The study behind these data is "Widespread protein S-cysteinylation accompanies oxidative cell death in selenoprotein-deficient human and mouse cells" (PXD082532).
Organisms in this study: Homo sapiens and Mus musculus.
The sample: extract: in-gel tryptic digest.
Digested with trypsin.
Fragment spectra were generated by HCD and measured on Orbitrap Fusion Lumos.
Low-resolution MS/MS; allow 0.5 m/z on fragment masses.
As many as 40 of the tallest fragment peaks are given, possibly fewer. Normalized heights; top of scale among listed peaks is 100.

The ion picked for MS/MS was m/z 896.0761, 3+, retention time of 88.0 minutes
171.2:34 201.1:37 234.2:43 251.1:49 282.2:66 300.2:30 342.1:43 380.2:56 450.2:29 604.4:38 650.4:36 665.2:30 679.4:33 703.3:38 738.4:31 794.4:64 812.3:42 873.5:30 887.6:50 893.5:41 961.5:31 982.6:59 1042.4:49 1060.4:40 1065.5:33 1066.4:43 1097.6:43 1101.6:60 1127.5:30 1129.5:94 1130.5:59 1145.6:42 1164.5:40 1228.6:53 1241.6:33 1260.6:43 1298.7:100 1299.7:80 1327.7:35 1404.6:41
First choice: VTVVC[+125.0477]EPEDYVVVSTEM[+15.9949]QSSESK [very strong]
Calculated mass: 2685.2037 Da
Precursor error: +1.0 ppm
Intensity explained: 39%
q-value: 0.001
From protein: Bifunctional purine biosynthesis protein ATIC (ATIC, P31939)
Location: 142-164
Protein's organism: Homo sapiens
Precursor neutral mass: 2685.206 Da
Residues whose order the peaks leave open: V1-T2, V4-E8, Q18-S19, S20-E21, S22-K23
Matched peaks: {"y10": 1129.5, "b8": 982.6, "y10 isotope": 1130.5, "y11": 1228.6, "y9": 1042.4, "b9": 1097.6, "b10": 1260.6, "y2": 234.2, "y7": 812.3, "b2": 201.1, "y12": 1327.7, "b6-H2O": 738.4, "b15^2": 873.5, "y6": 665.2, "b3": 300.2, "y4": 450.2}